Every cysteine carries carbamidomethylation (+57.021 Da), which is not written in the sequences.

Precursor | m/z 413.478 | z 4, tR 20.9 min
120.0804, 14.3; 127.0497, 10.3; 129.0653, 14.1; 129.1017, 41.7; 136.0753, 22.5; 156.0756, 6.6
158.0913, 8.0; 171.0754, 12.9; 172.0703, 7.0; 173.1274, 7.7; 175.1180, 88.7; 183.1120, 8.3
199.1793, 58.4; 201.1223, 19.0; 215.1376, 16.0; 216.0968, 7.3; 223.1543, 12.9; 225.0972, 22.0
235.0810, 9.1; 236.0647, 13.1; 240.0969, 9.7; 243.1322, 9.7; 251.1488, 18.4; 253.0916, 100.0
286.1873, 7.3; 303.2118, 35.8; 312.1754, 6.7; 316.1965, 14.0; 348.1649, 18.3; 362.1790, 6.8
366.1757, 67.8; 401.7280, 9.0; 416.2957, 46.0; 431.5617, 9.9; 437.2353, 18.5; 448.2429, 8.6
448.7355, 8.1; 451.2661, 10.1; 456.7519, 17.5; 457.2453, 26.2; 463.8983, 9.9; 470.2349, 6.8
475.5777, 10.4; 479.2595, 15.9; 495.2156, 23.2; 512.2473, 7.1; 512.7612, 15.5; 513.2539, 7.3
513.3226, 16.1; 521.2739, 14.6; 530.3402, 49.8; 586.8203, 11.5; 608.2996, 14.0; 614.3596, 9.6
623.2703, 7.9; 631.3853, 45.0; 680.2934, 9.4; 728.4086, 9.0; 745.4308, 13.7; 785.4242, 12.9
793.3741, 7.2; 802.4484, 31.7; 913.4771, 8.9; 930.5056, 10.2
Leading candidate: LIDHLEQGNTNLKR - 0.99
Modifications: none | Chemical formula: C70H119N23O23 | Explained intensity: 71% | Source protein: RNA helicase (PHATRDRAFT_17862, B7FQS8) | Neutral mass: 1649.883 Da | Order taken from the database: L5-E6
Peak assignments:
120.0804, 14.3 <?>; 127.0497, 10.3 <?>; 129.0653, 14.1 <?>; 129.1017, 41.7 <?>; 136.0753, 22.5 <?>; 156.0756, 6.6 <?>
158.0913, 8.0 <y1-NH3>; 171.0754, 12.9 <?>; 172.0703, 7.0 <GN internal>; 173.1274, 7.7 <?>; 175.1180, 88.7 <y1>; 183.1120, 8.3 <?>
199.1793, 58.4 <a2>; 201.1223, 19.0 <?>; 215.1376, 16.0 <LE-CO internal>; 216.0968, 7.3 <NT internal>; 223.1543, 12.9 <HL-CO internal>; 225.0972, 22.0 <DH-CO internal>
235.0810, 9.1 <?>; 236.0647, 13.1 <?>; 240.0969, 9.7 <?>; 243.1322, 9.7 <LE internal>; 251.1488, 18.4 <HL internal>; 253.0916, 100.0 <DH internal>
286.1873, 7.3 <y2-NH3>; 303.2118, 35.8 <y2>; 312.1754, 6.7 <?>; 316.1965, 14.0 <y5++>; 348.1649, 18.3 <?>; 362.1790, 6.8 <?>
366.1757, 67.8 <IDH internal>; 401.7280, 9.0 <y7++>; 416.2957, 46.0 <y3>; 431.5617, 9.9 <?>; 437.2353, 18.5 <y11+++>; 448.2429, 8.6 <?>
448.7355, 8.1 <?>; 451.2661, 10.1 <a4>; 456.7519, 17.5 <y8-H2O++>; 457.2453, 26.2 <y8-NH3++>; 463.8983, 9.9 <?>; 470.2349, 6.8 <?>
475.5777, 10.4 <y12+++>; 479.2595, 15.9 <b4>; 495.2156, 23.2 <DHLE internal>; 512.2473, 7.1 <?>; 512.7612, 15.5 <?>; 513.2539, 7.3 <?>
513.3226, 16.1 <?>; 521.2739, 14.6 <y9-H2O++>; 530.3402, 49.8 <y4>; 586.8203, 11.5 <y10++>; 608.2996, 14.0 <?>; 614.3596, 9.6 <y5-NH3>
623.2703, 7.9 <?>; 631.3853, 45.0 <y5>; 680.2934, 9.4 <?>; 728.4086, 9.0 <y6-NH3>; 745.4308, 13.7 <y6>; 785.4242, 12.9 <y7-NH3>
793.3741, 7.2 <?>; 802.4484, 31.7 <y7>; 913.4771, 8.9 <y8-NH3>; 930.5056, 10.2 <y8>

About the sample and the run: Species of origin: Phaeodactylum tricornutum. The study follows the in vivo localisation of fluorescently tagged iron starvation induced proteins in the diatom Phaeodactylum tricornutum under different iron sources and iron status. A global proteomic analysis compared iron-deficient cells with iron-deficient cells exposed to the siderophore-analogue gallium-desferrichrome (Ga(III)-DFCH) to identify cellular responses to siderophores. Recorded for this sample: material: cells. Cleaved with trypsin. Acquisition instrument: Q Exactive Plus.